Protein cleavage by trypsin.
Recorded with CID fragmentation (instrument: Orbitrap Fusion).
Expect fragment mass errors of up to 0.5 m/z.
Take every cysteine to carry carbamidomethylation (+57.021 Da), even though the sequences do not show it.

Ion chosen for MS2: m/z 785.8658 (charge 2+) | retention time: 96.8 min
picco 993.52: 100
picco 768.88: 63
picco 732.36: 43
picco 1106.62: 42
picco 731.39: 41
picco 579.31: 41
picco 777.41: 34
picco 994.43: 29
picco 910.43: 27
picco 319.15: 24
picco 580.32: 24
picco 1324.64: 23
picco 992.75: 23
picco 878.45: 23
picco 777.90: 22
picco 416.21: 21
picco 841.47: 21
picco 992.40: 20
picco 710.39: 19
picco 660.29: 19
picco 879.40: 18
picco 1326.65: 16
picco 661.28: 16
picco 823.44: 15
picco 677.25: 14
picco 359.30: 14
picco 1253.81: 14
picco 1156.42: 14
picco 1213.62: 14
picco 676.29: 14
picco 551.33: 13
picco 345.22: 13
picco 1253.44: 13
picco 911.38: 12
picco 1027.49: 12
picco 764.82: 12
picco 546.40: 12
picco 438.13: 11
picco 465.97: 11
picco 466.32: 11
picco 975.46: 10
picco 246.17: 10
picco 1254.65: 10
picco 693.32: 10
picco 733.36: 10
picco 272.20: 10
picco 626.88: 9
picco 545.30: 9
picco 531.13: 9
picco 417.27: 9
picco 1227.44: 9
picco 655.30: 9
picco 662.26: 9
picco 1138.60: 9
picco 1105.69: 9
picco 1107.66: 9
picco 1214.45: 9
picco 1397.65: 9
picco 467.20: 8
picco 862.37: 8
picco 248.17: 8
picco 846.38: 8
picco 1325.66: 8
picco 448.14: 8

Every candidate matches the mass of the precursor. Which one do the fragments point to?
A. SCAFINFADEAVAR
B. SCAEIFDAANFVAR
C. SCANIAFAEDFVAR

Answer: A (SCAFINFADEAVAR).

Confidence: 99%
Ions assigned: {"246.17": "y2", "248.17": "b2", "319.15": "b3", "345.22": "y3", "416.21": "y4", "438.13": "a4", "448.14": "b4-H2O", "466.32": "b4", "545.30": "y5", "551.33": "a5", "579.31": "b5", "626.88": "y11^2", "660.29": "y6", "676.29": "b6-NH3", "693.32": "b6", "731.39": "y7", "823.44": "b7-NH3", "878.45": "y8", "975.46": "y9-NH3", "992.40": "y9", "1105.69": "y10"}